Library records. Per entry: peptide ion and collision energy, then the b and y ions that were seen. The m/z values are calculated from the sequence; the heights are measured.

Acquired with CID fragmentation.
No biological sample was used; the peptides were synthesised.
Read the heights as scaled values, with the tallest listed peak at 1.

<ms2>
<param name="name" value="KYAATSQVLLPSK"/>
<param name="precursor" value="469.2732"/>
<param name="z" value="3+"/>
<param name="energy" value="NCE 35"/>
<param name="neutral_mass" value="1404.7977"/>
<mzs>147.11 166.10 182.10 222.64 234.14 268.15 292.17 311.66 328.72 331.20 363.20 392.75 425.23 434.24 436.27 444.28 481.77 486.79 522.31 535.29 538.31 557.37 586.84 622.32 630.35 639.36 656.43 750.38 784.49 849.45 871.52 962.53 1043.61 1075.61</mzs>
<intensities>0.009 0.002 0.001 0.012 0.009 0.009 0.009 0.011 0.122 0.343 0.033 0.119 0.522 0.066 0.102 0.454 0.214 0.014 0.018 0.193 0.146 1.000 0.020 0.139 0.095 0.083 0.403 0.354 0.027 0.135 0.003 0.020 0.001 0.002</intensities>
<annotation>"y1" "y3^2" "b3^2" "y4^2" "y2" "b5^2" "b2" "b6^2" "y6^2" "y3" "b3" "y7^2" "b8^2" "b4" "y8^2" "y4" "b9^2" "y9^2" "y10^2" "b5" "b10^2" "y5" "b11^2" "b6" "b12^2" "y12^2" "y6" "b7" "y7" "b8" "y8" "b9" "y10" "b10"</annotation>
</ms2>

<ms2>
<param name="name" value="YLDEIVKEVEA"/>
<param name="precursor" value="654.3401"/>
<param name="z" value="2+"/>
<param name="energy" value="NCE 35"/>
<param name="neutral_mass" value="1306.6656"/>
<mzs>219.10 277.15 318.17 392.18 431.24 447.21 495.76 516.27 521.22 545.29 575.30 609.82 634.31 674.37 733.38 787.46 861.47 916.50 990.51 1031.53 1089.58 1144.61 1218.63</mzs>
<intensities>0.058 0.048 0.016 0.054 0.001 0.017 0.046 0.002 0.085 0.161 0.248 1.000 0.185 0.271 0.299 0.077 0.043 0.033 0.127 0.176 0.629 0.004 0.028</intensities>
<annotation>"y2" "b2" "y3" "b3" "b7^2" "y4" "b8^2" "y9^2" "b4" "b9^2" "y5" "b10^2" "b5" "y6" "b6" "y7" "b7" "y8" "b8" "y9" "b9" "y10" "b10"</annotation>
</ms2>

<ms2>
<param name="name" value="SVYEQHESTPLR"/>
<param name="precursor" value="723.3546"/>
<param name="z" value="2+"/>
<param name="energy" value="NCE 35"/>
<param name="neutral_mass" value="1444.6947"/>
<mzs>288.20 350.17 385.26 420.22 437.19 479.21 484.25 486.30 531.23 548.77 573.34 579.76 607.27 630.30 636.30 679.84 702.38 744.33 839.44 873.37 960.41 967.50 1061.45 1096.54 1158.51 1259.60 1271.59</mzs>
<intensities>0.004 0.043 0.203 0.049 0.002 0.043 0.027 0.118 0.034 0.074 0.340 0.001 0.024 1.000 0.001 0.047 0.327 0.098 0.520 0.211 0.075 0.251 0.104 0.131 0.001 0.102 0.050</intensities>
<annotation>"y2" "b3" "y3" "y7^2" "b7^2" "b4" "y8^2" "y4" "b9^2" "y9^2" "y5" "b10^2" "b5" "y10^2" "b11^2" "y11^2" "y6" "b6" "y7" "b7" "b8" "y8" "b9" "y9" "b10" "y10" "b11"</annotation>
</ms2>

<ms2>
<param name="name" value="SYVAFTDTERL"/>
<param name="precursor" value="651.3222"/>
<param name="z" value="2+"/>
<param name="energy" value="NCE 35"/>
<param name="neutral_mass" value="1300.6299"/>
<mzs>251.10 288.20 350.17 417.25 421.21 441.22 476.74 518.29 526.27 568.28 585.77 633.32 669.32 734.37 784.35 881.44 885.40 952.47 1014.44 1051.54 1170.54 1214.61</mzs>
<intensities>0.130 0.041 0.163 0.029 0.140 0.009 0.013 0.040 0.103 0.379 1.000 0.302 0.046 0.292 0.057 0.286 0.017 0.305 0.016 0.101 0.042 0.002</intensities>
<annotation>"b2" "y2" "b3" "y3" "b4" "y7^2" "y8^2" "y4" "y9^2" "b5" "b10^2" "y5" "b6" "y6" "b7" "y7" "b8" "y8" "b9" "y9" "b10" "y10"</annotation>
</ms2>

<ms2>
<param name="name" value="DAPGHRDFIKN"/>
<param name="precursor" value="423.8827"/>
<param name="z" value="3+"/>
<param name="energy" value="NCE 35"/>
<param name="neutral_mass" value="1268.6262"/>
<mzs>133.06 187.07 239.61 261.16 261.16 284.12 317.66 318.67 341.15 374.24 375.17 396.72 448.70 465.25 478.20 493.76 505.25 521.31 542.29 569.29 634.31 636.34 749.33 792.44 896.40 986.52 1009.48</mzs>
<intensities>0.009 0.064 0.001 0.005 0.005 0.002 0.007 0.001 0.002 0.008 0.017 0.018 0.005 0.024 0.003 0.097 0.017 0.025 1.000 0.102 0.001 0.005 0.001 0.001 0.001 0.001 0.002</intensities>
<annotation>"y1" "b2" "b5^2" "y2" "y4^2" "b3" "b6^2" "y5^2" "b4" "y3" "b7^2" "y6^2" "b8^2" "y7^2" "b5" "y8^2" "b9^2" "y4" "y9^2" "b10^2" "b6" "y5" "b7" "y6" "b8" "y8" "b9"</annotation>
</ms2>

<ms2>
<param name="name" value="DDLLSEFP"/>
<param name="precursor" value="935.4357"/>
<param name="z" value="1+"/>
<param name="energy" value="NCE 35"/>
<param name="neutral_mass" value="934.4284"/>
<mzs>263.14 344.15 392.18 457.23 479.21 544.26 592.30 673.30 705.38 820.37 820.41</mzs>
<intensities>0.001 0.008 0.003 0.019 0.018 0.011 0.020 0.101 0.024 1.000 1.000</intensities>
<annotation>"y2" "b3" "y3" "b4" "y4" "b5" "y5" "b6" "y6" "b7" "y7"</annotation>
</ms2>

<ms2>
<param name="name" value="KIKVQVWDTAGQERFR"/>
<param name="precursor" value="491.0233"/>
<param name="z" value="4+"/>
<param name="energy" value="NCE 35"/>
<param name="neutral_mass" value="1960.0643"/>
<mzs>157.12 160.10 175.12 199.81 203.12 235.18 239.65 242.19 288.49 294.86 299.21 304.17 322.17 322.19 333.20 348.74 366.88 368.20 370.28 390.56 396.71 409.57 422.54 432.23 441.78 452.25 455.56 469.35 478.29 482.75 495.27 498.25 499.30 531.27 540.27 547.30 549.82 573.97 585.34 596.32 597.41 607.33 611.66 613.85 633.30 682.84 696.48 735.39 742.40 746.87 792.41 796.40 820.45 860.45 863.45 882.56 964.50 997.58</mzs>
<intensities>0.003 0.003 0.021 0.004 0.001 0.004 0.023 0.038 0.008 0.002 0.007 0.017 0.015 0.015 0.006 0.028 0.009 0.009 0.015 0.012 0.095 0.011 0.125 0.114 0.038 0.032 0.074 0.053 0.105 0.890 0.006 0.007 0.021 0.067 0.949 0.013 0.017 0.327 0.020 0.025 0.032 0.024 1.000 0.025 0.881 0.185 0.042 0.004 0.006 0.046 0.003 0.142 0.003 0.002 0.001 0.004 0.001 0.002</intensities>
<annotation>"b4^3" "y3^3" "y1" "b5^3" "y4^3" "b4^2" "y3^2" "b2" "y7^3" "b7^3" "b5^2" "y4^2" "y8^3" "y2" "b8^3" "b6^2" "b9^3" "y5^2" "b3" "b10^3" "y6^2" "b11^3" "y10^3" "y7^2" "b7^2" "b12^3" "y11^3" "b4" "y3" "y8^2" "b13^3" "y12^3" "b8^2" "y13^3" "y9^2" "b14^3" "b9^2" "y14^3" "b10^2" "b15^3" "b5" "y4" "y15^3" "b11^2" "y10^2" "y11^2" "b6" "y5" "b13^2" "y12^2" "y6" "y13^2" "b14^2" "y14^2" "y7" "b7" "y8" "b8"</annotation>
</ms2>

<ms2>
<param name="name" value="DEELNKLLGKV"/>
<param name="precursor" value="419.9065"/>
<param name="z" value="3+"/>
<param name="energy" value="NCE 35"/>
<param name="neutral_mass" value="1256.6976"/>
<mzs>152.10 208.65 245.08 246.18 265.19 303.20 329.24 365.17 374.12 386.26 416.29 442.80 478.26 487.20 506.77 507.32 529.37 570.82 601.25 657.47 729.34 771.51 842.43 955.51 1012.53 1013.64</mzs>
<intensities>0.001 0.035 0.223 0.093 0.042 0.320 0.013 0.120 0.091 0.111 0.021 0.156 0.172 0.031 0.009 1.000 0.084 0.011 0.021 0.003 0.107 0.003 0.054 0.003 0.002 0.001</intensities>
<annotation>"y3^2" "y4^2" "b2" "y2" "y5^2" "y3" "y6^2" "b6^2" "b3" "y7^2" "y4" "y8^2" "b8^2" "b4" "b9^2" "y9^2" "y5" "b10^2" "b5" "y6" "b6" "y7" "b7" "b8" "b9" "y9"</annotation>
</ms2>

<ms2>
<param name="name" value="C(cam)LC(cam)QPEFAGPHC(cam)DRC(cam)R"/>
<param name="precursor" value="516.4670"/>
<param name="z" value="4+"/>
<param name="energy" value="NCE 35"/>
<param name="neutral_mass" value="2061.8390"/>
<mzs>168.08 175.12 246.13 256.11 274.12 301.79 334.14 335.15 353.15 376.83 383.66 425.85 434.15 452.19 468.87 491.25 500.71 501.22 529.22 543.91 562.21 564.74 597.25 606.28 630.25 638.28 649.28 659.26 702.80 751.32 766.31 786.81 788.31 815.35 895.37 903.37 935.38 951.91 1006.41 1063.43</mzs>
<intensities>0.001 0.012 0.128 0.007 0.065 0.010 0.017 0.013 0.056 0.084 0.007 0.202 0.064 0.095 0.031 0.080 0.168 0.537 0.383 0.060 0.262 0.513 0.484 0.004 0.018 1.000 0.016 0.053 0.079 0.236 0.001 0.019 0.189 0.008 0.022 0.010 0.030 0.001 0.009 0.005</intensities>
<annotation>"y2^2" "y1" "y3^2" "y5^3" "b2" "y6^3" "y7^3" "y2" "y8^3" "y9^3" "y5^2" "y10^3" "b3" "y6^2" "y11^3" "y3" "y7^2" "y12^3" "y8^2" "y13^3" "b4" "y9^2" "y14^3" "y4" "b15^3" "y10^2" "b11^2" "b5" "y11^2" "y12^2" "y5" "b13^2" "b6" "y13^2" "y14^2" "y6" "b7" "y15^2" "b8" "b9"</annotation>
</ms2>

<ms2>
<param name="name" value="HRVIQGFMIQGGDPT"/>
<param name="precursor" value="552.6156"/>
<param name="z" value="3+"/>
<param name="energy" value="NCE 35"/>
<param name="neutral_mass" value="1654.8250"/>
<mzs>197.12 217.12 294.17 317.69 332.15 346.20 389.17 393.24 419.74 446.19 485.26 506.32 541.80 574.25 605.83 634.34 634.38 662.85 687.33 691.40 720.36 759.89 768.89 818.37 838.47 965.44 969.51 1022.46 1082.59 1150.52</mzs>
<intensities>0.005 0.093 0.002 0.010 0.009 0.003 0.002 0.003 0.051 0.026 0.085 0.012 0.094 0.020 0.095 0.027 0.027 0.027 0.009 0.005 1.000 0.004 0.027 0.004 0.009 0.001 0.010 0.001 0.006 0.001</intensities>
<annotation>"b3^2" "y2" "b2" "b5^2" "y3" "b6^2" "y4" "b3" "b7^2" "y5" "b8^2" "b4" "b9^2" "y6" "b10^2" "b11^2" "b5" "b12^2" "y7" "b6" "b13^2" "y14^2" "b14^2" "y8" "b7" "y9" "b8" "y10" "b9" "y11"</annotation>
</ms2>

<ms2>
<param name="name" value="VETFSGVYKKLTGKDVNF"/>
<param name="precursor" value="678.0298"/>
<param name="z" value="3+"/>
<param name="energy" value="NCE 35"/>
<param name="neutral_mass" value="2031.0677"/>
<mzs>229.12 280.13 311.66 330.17 340.17 379.20 447.24 477.23 494.22 506.26 511.29 564.27 570.31 575.33 621.29 622.32 626.85 656.87 679.34 705.89 706.40 720.36 734.91 769.93 778.43 780.39 827.45 851.96 876.98 883.42 893.47 902.49 934.00 967.01 1011.51 1021.57 1139.61 1149.66 1252.69 1312.73 1411.79 1468.82 1555.85</mzs>
<intensities>0.059 0.014 0.001 0.017 0.005 0.005 0.013 0.009 0.011 0.006 0.034 0.013 0.019 0.024 0.046 0.018 0.089 0.049 0.002 0.012 0.039 0.018 0.101 0.050 0.221 0.126 0.027 0.206 0.119 0.008 0.201 1.000 0.229 0.150 0.010 0.012 0.010 0.003 0.001 0.004 0.001 0.001 0.001</intensities>
<annotation>"b2" "y2" "y5^2" "b3" "y6^2" "y3" "y8^2" "b4" "y4" "b9^2" "y9^2" "b5" "b10^2" "y10^2" "b6" "y5" "b11^2" "y11^2" "y6" "b13^2" "y12^2" "b7" "y13^2" "b14^2" "y14^2" "y7" "b15^2" "y15^2" "b16^2" "b8" "y8" "y16^2" "b17^2" "y17^2" "b9" "y9" "b10" "y10" "b11" "y11" "y12" "y13" "y14"</annotation>
</ms2>

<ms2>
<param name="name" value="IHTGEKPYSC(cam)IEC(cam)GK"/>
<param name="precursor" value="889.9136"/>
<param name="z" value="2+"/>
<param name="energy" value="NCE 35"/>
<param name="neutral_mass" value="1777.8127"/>
<mzs>251.15 352.20 364.16 382.21 409.22 427.18 463.74 493.21 507.26 538.26 557.24 587.27 606.29 621.29 643.81 666.36 685.81 708.33 714.32 763.41 764.84 766.32 788.35 816.86 833.37 853.35 926.47 1013.51 1016.42 1113.47 1173.54 1241.57 1286.62 1370.61 1415.66 1427.63 1528.68 1575.69</mzs>
<intensities>0.047 0.097 0.145 0.001 0.025 0.004 0.001 0.098 0.003 0.203 0.011 0.011 0.040 0.020 0.018 0.225 0.007 0.034 0.038 0.030 0.574 0.213 0.083 0.078 0.221 0.144 0.064 0.048 0.035 1.000 0.035 0.219 0.111 0.028 0.166 0.194 0.229 0.021</intensities>
<annotation>"b2" "b3" "y3" "b7^2" "b4" "y7^2" "b8^2" "y4" "b9^2" "b5" "y9^2" "b10^2" "y5" "y10^2" "b11^2" "b6" "y11^2" "b12^2" "y12^2" "b7" "y13^2" "y6" "b13^2" "b14^2" "y14^2" "y7" "b8" "b9" "y8" "y9" "b10" "y10" "b11" "y11" "b12" "y12" "y13" "b13"</annotation>
</ms2>